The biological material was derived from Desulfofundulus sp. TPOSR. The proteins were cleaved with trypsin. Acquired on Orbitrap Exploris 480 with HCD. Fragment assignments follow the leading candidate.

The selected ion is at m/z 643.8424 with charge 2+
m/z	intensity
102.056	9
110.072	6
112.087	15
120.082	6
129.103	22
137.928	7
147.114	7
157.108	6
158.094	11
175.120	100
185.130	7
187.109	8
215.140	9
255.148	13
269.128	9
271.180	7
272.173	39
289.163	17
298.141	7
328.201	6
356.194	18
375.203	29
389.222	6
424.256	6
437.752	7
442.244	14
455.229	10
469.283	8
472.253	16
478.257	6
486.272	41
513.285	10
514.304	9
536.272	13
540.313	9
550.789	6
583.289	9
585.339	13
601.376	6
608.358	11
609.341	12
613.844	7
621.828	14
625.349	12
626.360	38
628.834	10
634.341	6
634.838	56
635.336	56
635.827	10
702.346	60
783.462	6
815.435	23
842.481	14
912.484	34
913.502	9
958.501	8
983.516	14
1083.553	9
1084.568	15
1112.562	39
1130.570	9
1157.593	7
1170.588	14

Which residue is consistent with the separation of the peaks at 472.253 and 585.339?
Observed difference: 113.086. Matching residue: leucine or isoleucine (L/I). Residue mass: 113.084.

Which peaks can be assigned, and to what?
102.056 E immonium, 112.087 R-NH3 immonium, 157.108 y1-H2O+, 158.094 y1-NH3+, 175.120 y1+, 187.109 b2+, 298.141 b3-H2O+, 375.203 y3+, 455.229 b4-NH3+, 472.253 b4+, 486.272 y8++, 550.789 y9++, 585.339 b5+, 634.838 parent-H2O++, 635.336 parent-NH3++, 702.346 y6+, 815.435 y7+, 912.484 b8+, 983.516 b9+, 1083.553 y9-NH3+, 1084.568 a10+, 1112.562 b10+, 1170.588 y10-NH3+

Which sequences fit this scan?
VSERLPTEAER
Match confidence: confident, 99%

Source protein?
TFIIE alpha subunit (SAMN02745219_02294, A0A1M6IDX7, Desulfofundulus thermosubterraneus), residues 13 to 23.

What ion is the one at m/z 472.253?
At m/z 472.253 the ion is b4+, which denotes the first 4 residues (VSER), charge 1+.

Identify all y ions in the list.
y1, y3, y6, y7, y8 and y9.